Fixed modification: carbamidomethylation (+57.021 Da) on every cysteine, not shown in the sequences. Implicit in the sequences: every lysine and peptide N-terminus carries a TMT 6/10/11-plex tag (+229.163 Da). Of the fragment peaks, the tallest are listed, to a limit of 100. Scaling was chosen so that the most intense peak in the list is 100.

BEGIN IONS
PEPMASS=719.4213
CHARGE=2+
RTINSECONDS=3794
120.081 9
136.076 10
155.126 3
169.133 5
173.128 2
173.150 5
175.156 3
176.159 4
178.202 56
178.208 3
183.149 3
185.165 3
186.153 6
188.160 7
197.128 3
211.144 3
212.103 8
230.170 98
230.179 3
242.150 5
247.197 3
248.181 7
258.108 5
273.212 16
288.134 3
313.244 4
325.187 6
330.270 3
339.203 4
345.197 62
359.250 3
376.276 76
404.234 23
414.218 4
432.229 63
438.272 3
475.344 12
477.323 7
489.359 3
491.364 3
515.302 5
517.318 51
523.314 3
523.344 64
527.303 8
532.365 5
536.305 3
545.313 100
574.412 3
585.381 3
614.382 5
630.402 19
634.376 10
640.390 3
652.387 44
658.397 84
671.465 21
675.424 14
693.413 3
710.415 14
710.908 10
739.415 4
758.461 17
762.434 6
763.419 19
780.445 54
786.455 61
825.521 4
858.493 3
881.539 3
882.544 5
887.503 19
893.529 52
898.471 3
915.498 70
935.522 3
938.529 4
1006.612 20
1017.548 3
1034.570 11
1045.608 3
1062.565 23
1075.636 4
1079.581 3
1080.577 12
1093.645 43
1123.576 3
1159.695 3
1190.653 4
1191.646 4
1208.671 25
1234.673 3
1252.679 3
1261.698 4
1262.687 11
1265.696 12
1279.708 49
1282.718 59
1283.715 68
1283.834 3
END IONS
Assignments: 376.276 -> y1 +K | 523.344 -> y2 +F | 652.387 -> y3 +E | 780.445 -> y4 +Q | 893.529 -> y5 +L | 1006.612 -> y6 +L | 1093.645 -> y7 +S | 345.197 -> b1 +D | 432.229 -> b2 +S | 545.313 -> b3 +L | 658.397 -> b4 +L | 786.455 -> b5 +Q | 915.498 -> b6 +E | 1062.565 -> b7 +F | 359.250 -> y1-NH3 | 634.376 -> y3-H2O | 762.434 -> y4-H2O | 763.419 -> y4-NH3 | 1075.636 -> y7-H2O | 414.218 -> b2-H2O | 527.303 -> b3-H2O | 640.390 -> b4-H2O | 898.471 -> b6-NH3 | 404.234 -> a2 | 517.318 -> a3 | 630.402 -> a4 | 758.461 -> a5 | 887.503 -> a6 | 1034.570 -> a7 | 710.415 -> parent-H2O++ | 710.908 -> parent-NH3++ | 242.150 -> LQ internal | 258.108 -> QE internal | 120.081 -> immonium F | 230.170 -> tag ion
Possible identities:
#1 DSLLQEFK: firm
Modifications: only the fixed ones | Mass error: -0.0 ppm | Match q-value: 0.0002 | Source protein: Protein AMBP (Ambp, Q07456) | Protein's organism: Mus musculus | Measured neutral mass: 1436.828 Da | Order not shown by the fragments: none

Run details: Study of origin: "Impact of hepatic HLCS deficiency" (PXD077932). The analysed material came from Mus musculus. Enzyme used for proteolysis: trypsin. The measurements used Orbitrap Fusion Lumos as the mass spectrometer and HCD for fragmentation.